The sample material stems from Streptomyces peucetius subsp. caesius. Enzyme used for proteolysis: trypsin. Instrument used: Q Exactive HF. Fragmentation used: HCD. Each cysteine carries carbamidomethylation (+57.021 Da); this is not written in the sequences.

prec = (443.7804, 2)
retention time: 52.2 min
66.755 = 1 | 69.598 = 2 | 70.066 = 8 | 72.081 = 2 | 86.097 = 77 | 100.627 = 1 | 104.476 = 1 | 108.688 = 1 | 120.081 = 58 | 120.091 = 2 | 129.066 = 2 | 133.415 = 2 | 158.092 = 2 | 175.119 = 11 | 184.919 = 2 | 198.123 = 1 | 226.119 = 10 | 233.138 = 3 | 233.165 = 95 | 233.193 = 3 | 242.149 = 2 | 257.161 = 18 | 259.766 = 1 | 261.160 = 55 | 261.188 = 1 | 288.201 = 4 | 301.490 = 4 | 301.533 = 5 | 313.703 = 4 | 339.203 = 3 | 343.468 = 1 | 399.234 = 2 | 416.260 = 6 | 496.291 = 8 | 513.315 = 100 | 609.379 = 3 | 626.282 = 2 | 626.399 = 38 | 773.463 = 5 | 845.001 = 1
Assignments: 513.32 y4, 233.17 a2, 86.10 L/I immonium, 120.08 F immonium, 261.16 b2, 626.40 y5, 257.16 y4++, 175.12 y1, 226.12 int. PQ, 70.07 P immonium, 496.29 y4-NH3, 416.26 y3, 773.46 y6, 288.20 y2, 313.70 y5++, 339.20 int. LPQ, 609.38 y5-NH3, 399.23 y3-NH3, 242.15 int. QL, 158.09 y1-NH3, 198.12 int. PQ-CO
Peptide call: LFLPQLR
P(correct): 99%
Modified residues: none
Chemical formula: C43H71N11O9
Calculated mass: 885.5436 Da
Error: +3.0 ppm
Matched intensity: 93%
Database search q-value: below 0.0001
Source protein: SDR family oxidoreductase (OGH68_25935, A0ABY6IEG0)
Organism: Streptomyces peucetius
Precursor neutral mass: 885.546 Da